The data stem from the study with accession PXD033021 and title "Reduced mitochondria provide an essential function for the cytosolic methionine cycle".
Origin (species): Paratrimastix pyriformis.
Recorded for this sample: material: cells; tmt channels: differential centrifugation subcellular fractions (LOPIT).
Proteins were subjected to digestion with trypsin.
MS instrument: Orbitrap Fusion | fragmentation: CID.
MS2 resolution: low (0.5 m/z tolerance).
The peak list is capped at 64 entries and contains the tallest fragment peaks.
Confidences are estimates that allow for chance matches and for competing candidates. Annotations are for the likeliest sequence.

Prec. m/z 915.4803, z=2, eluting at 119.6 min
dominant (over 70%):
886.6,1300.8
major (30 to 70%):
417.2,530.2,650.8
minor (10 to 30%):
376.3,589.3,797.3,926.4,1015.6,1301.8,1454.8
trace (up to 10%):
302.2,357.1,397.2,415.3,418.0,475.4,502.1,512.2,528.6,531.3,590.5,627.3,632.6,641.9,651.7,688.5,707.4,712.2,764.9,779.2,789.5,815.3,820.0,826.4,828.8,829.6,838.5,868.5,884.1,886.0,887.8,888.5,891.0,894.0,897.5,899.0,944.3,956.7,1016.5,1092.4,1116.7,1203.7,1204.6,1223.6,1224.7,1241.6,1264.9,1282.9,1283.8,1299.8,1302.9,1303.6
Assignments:
m/z 376.3: y1 +K[TMT6plex]
m/z 475.4: y2 +V
m/z 589.3: y3 +N
m/z 688.5: y4 +V
m/z 886.6: y6 +PT
m/z 1015.6: y7 +E
m/z 1116.7: y8 +T
m/z 1203.7: y9 +S
m/z 1300.8: y10 +P
m/z 650.8: y10²⁺
m/z 707.4: y11²⁺ +L
m/z 302.2: b2 +[Acetyl]-MQ
m/z 417.2: b3 +D
m/z 530.2: b4 +L
m/z 627.3: b5 +P
m/z 815.3: b7 +ST
m/z 944.3: b8 +E
m/z 1241.6: b11 +PTV
m/z 1454.8: b13 +NV
m/z 1282.9: y10-H2O
m/z 641.9: y10-H2O²⁺
m/z 797.3: b7-H2O
m/z 926.4: b8-H2O
m/z 1223.6: b11-H2O
m/z 418.0: b3 M+1
m/z 531.3: b4 M+1
m/z 590.5: y3 M+1
m/z 887.8: y6 M+1
m/z 1016.5: y7 M+1
m/z 1204.6: y9 M+1
m/z 1224.7: b11-H2O M+1
m/z 1301.8: y10 M+1
ID: [Acetyl]-MQDLPSTEPTVNVK[TMT6plex] [0.99]
PTMs: acetylation on the N-terminus and a TMT 6/10/11-plex tag on K14
Elemental formula: C76[13C]4H133N18[15N]O27S
Calculated mass: 1828.9444 Da
Error: +0.9 ppm
Matched intensity: 85%
Cleavages seen: 11 of 13
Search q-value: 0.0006
Protein's organism: Paratrimastix pyriformis
Residues whose order the peaks leave open: M1-Q2, P9-T10